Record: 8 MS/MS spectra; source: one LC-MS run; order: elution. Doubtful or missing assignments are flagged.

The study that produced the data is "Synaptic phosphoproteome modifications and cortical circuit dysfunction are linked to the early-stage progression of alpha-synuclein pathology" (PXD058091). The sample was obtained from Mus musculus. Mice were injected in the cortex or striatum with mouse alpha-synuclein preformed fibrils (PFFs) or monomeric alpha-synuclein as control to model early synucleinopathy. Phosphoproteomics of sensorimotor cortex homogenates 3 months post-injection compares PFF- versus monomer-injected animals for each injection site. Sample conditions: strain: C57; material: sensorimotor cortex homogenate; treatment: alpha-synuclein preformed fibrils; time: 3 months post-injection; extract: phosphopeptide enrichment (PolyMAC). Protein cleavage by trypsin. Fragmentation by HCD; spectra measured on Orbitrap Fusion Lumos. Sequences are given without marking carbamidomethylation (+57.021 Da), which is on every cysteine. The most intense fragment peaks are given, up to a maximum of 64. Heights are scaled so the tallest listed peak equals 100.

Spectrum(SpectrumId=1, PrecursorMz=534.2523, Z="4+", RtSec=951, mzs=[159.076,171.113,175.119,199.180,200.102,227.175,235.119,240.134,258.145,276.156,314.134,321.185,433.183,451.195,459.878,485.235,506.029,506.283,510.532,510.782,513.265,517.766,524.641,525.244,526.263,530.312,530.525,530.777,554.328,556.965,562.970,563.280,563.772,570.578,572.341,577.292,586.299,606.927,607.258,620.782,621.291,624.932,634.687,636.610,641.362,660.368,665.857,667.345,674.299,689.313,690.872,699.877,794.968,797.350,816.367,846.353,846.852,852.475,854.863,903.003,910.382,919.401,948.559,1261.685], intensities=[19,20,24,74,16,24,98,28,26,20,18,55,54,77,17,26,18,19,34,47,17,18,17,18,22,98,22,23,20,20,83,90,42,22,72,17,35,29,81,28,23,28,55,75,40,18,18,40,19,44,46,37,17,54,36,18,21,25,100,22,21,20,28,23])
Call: LLAQDSEHDHNDRNWQR
ID confidence: highly likely, 90%
Elemental formula: C88H132N32O31; Precursor error: +3.0 ppm; Bond coverage: 7 of 16; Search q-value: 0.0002; Measured neutral mass: 2132.980 Da
Matched peaks: 175.119 is y1, 620.782 is y9²⁺, 689.313 is y10²⁺, 459.878 is y10³⁺, 797.350 is y12²⁺, 854.863 is y13²⁺, 636.610 is y15³⁺, 674.299 is y16³⁺, 227.175 is b2, 846.353 is y13-NH3²⁺, 910.382 is y14-NH3²⁺, 199.180 is a2, 846.852 is y13-NH3²⁺ isotope

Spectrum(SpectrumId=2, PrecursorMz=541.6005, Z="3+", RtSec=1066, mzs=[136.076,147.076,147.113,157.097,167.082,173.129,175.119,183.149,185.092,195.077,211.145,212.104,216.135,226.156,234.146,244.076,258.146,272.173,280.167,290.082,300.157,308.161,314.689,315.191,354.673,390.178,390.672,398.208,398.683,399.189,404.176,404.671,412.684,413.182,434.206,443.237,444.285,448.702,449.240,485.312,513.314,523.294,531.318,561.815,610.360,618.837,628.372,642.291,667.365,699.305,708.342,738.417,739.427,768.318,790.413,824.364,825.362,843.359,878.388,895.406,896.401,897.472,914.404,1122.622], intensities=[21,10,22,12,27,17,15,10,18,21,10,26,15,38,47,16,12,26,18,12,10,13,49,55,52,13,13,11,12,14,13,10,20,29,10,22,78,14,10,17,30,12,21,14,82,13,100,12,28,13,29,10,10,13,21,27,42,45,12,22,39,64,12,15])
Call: ECPNPKPDEAPLQK
ID confidence: highly likely, 90%
Elemental formula: C69H111N19O24S; Precursor error: +1.6 ppm; Bond coverage: 6 of 13; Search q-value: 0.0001; Measured neutral mass: 1621.780 Da
Matched peaks: 147.113 is y1, 485.312 is y4, 897.472 is y8, 449.240 is y8²⁺, 1122.622 is y10, 561.815 is y10²⁺, 618.837 is y11²⁺, 667.365 is y12²⁺, 290.082 is b2, 258.146 is y2-NH3

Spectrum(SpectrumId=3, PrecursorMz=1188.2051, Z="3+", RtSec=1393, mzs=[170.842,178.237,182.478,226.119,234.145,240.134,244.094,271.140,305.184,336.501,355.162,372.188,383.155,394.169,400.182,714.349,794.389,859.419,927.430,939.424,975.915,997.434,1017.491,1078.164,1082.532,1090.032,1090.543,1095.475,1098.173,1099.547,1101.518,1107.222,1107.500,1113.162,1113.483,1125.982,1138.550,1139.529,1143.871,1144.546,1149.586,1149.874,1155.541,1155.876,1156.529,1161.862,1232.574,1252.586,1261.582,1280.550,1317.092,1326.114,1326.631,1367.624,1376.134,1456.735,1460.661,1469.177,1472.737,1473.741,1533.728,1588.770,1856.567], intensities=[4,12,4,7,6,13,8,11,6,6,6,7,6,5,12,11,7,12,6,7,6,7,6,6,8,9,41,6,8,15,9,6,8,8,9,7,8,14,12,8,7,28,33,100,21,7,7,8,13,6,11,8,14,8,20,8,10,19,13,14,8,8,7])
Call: VGNEKWTEGGGHS(ph)REGVDDQESLRPSNQQASK
ID confidence: more likely than not, 75%
Other contenders: VGNEKWT(ph)EGGGHSREGVDDQESLRPSNQQASK, less likely, 10%
Too few site-determining ions to place the modification firmly.
Measured neutral mass: 3561.593 Da
Matched peaks under the best match: 234.145 is y2, 305.184 is y3, 859.419 is y8, 1472.737 is y13, 794.389 is y14²⁺, 271.140 is b3, 400.182 is b4, 714.349 is b6, 1252.586 is b12, 1232.574 is y23-H3PO4²⁺, 1376.134 is y26-H3PO4²⁺, 1469.177 is y27-H3PO4²⁺, 383.155 is b4-NH3, 927.430 is b8-NH3, 939.424 is b18-H3PO4²⁺, 372.188 is a4, 1155.541 is precursor-H3PO4³⁺, 244.094 is int(EGG), 1155.876 is precursor-H3PO4³⁺ isotope, 1473.741 is y13 isotope

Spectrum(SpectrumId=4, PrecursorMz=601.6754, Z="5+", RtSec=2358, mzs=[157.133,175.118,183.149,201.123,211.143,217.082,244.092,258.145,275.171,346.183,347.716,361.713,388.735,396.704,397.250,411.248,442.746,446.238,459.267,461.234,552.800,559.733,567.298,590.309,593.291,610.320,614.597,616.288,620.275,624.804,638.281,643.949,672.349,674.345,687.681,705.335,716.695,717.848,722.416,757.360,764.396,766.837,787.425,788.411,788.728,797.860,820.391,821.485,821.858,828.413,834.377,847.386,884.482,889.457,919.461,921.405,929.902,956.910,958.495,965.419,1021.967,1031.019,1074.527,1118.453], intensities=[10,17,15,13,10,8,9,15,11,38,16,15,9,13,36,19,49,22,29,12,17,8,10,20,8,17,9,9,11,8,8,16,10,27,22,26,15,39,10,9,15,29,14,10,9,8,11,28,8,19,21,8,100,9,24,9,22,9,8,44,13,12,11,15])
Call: KLTDTSKDDENHEESEALQEDMLGNR
ID confidence: highly likely, 90%
Elemental formula: C120H194N36O52S; Precursor error: +1.4 ppm; Bond coverage: 11 of 25; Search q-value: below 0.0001; Measured neutral mass: 3003.341 Da
Matched peaks: 175.118 is y1, 346.183 is y3, 459.267 is y4, 590.309 is y5, 705.335 is y6, 834.377 is y7, 889.457 is b8, 821.858 is b14²⁺, 929.902 is b16²⁺, 620.275 is b16³⁺, 965.419 is b17²⁺, 643.949 is b17³⁺, 1021.967 is b18²⁺, 956.910 is b17-NH3²⁺

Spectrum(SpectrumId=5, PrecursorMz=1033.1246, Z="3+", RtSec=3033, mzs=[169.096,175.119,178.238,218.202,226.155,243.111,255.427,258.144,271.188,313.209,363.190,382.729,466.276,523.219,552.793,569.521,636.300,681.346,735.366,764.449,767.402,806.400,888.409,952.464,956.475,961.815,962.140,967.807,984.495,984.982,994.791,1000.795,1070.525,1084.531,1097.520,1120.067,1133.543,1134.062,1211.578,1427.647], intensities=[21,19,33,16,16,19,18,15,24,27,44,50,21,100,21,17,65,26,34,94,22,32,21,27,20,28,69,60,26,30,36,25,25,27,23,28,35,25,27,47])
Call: RRPVSVS(ph)PSSS(ph)QEISENQYAVICSEK
ID confidence: less likely, 30%
Other contenders: RRPVSVS(ph)PSS(ph)SQEISENQYAVICSEK, less likely, 20%; RRPVSVS(ph)PS(ph)SSQEISENQYAVICSEK, less likely, 15%; RRPVSVS(ph)PSSSQEIS(ph)ENQYAVICSEK, less likely, 10%
Too few site-determining ions to place the modification firmly.
Measured neutral mass: 3096.352 Da
Matched peaks under the best match: 363.190 is y3, 523.219 is y4, 636.300 is y5, 735.366 is y6, 806.400 is y7, 1097.520 is y9, 1211.578 is y10, 1427.647 is y12, 313.209 is b2, 1133.543 is b10, 258.144 is y2-H2O, 764.449 is b7-H3PO4, 382.729 is b7-H3PO4²⁺

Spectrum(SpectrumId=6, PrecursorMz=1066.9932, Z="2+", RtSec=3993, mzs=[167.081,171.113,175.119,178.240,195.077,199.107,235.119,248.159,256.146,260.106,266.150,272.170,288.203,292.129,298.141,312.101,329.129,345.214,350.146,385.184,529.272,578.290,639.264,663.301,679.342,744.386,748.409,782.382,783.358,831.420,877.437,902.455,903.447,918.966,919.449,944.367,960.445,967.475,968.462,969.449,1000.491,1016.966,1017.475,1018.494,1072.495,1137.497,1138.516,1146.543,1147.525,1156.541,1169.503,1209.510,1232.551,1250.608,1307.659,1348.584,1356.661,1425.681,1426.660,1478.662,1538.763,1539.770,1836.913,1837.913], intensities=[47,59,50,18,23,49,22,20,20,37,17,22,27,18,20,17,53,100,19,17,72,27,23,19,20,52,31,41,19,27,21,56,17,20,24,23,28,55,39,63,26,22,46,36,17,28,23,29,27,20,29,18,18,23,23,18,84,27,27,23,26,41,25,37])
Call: TPPSNLS(ph)PIEDASPTEELR
ID confidence: almost certain, 98%
Elemental formula: C87H142N23O37P; Precursor error: +2.1 ppm; Bond coverage: 8 of 18; Measured neutral mass: 2131.972 Da
Matched peaks: 175.119 is y1, 288.203 is y2, 744.386 is y6, 831.420 is y7, 902.455 is y8, 1017.475 is y9, 1356.661 is y12, 199.107 is b2, 1425.681 is y13-H3PO4, 1538.763 is y14-H3PO4, 1836.913 is y17-H3PO4, 967.475 is y18-H3PO4²⁺, 679.342 is b7-H3PO4, 969.449 is b9-H2O, 171.113 is a2, 1539.770 is y14-H3PO4 isotope, 1837.913 is y17-H3PO4 isotope

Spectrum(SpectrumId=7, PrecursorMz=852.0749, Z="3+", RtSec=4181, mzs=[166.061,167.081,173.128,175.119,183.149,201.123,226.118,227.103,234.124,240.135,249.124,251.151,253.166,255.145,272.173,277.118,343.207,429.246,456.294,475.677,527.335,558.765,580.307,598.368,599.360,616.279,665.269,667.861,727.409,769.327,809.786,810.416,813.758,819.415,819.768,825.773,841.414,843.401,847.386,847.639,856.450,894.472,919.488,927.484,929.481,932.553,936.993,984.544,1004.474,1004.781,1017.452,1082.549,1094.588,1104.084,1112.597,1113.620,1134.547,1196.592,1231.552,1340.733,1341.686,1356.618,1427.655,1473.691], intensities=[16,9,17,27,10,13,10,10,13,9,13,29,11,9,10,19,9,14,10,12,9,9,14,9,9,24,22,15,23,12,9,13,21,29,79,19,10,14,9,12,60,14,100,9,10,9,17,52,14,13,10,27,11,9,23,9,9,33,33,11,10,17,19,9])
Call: RQHS(ph)YDTFVDLQKEEAALAPR
ID confidence: highly likely, 90%
Other contenders: RQHSYDT(ph)FVDLQKEEAALAPR, less likely, 10%
Too few site-determining ions to place the modification firmly.
Elemental formula: C108H169N32O38P; Precursor error: +0.6 ppm; Bond coverage: 12 of 20; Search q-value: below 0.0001; Measured neutral mass: 2553.203 Da
Matched peaks under the best match: 175.119 is y1, 272.173 is y2, 343.207 is y3, 456.294 is y4, 527.335 is y5, 598.368 is y6, 727.409 is y7, 856.450 is y8, 984.544 is y9, 1112.597 is y10, 1340.733 is y12, 665.269 is b10²⁺, 255.145 is y2-NH3, 1094.588 is y10-H2O, 769.327 is b6-H3PO4, 475.677 is b7-H2O²⁺, 1017.452 is b8-H3PO4, 558.765 is b9-H3PO4²⁺, 1231.552 is b10-H3PO4, 616.279 is b10-H3PO4²⁺, 819.415 is precursor-H3PO4³⁺
Probable co-eluting peptide: FEACNYPLELYER (2+), giving 277.118 is b2, 580.307 is y4, 919.488 is y7, 1082.549 is y8, 1196.592 is y9, 1356.618 is y10, 1427.655 is y11

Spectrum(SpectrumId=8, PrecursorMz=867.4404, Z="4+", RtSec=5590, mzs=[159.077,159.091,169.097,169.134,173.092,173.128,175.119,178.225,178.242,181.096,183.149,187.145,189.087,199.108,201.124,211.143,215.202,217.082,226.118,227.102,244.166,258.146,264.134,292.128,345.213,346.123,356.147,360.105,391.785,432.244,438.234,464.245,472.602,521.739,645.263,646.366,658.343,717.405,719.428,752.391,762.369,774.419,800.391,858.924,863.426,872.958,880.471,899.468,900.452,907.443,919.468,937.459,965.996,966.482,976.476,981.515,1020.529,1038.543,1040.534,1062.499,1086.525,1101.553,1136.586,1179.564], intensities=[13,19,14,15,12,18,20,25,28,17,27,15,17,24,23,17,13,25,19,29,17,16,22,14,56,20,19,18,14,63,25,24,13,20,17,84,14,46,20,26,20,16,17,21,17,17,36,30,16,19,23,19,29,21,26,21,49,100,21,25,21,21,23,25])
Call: VTS(ph)PPTVQSTISSSPIHQLSSTIGTYATLSPTK
ID confidence: about even, 60%
Other contenders: VTSPPTVQSTISSS(ph)PIHQLSSTIGTYATLSPTK, less likely, 10%
Too few site-determining ions to place the modification firmly.
Measured neutral mass: 3465.732 Da
Matched peaks under the best match: 345.213 is y3, 432.244 is y4, 646.366 is y6, 717.405 is y7, 880.471 is y8, 981.515 is y9, 1038.543 is y10, 201.124 is b2, 1020.529 is y10-H2O, 464.245 is b5-H3PO4, 645.263 is b6-H2O, 173.128 is a2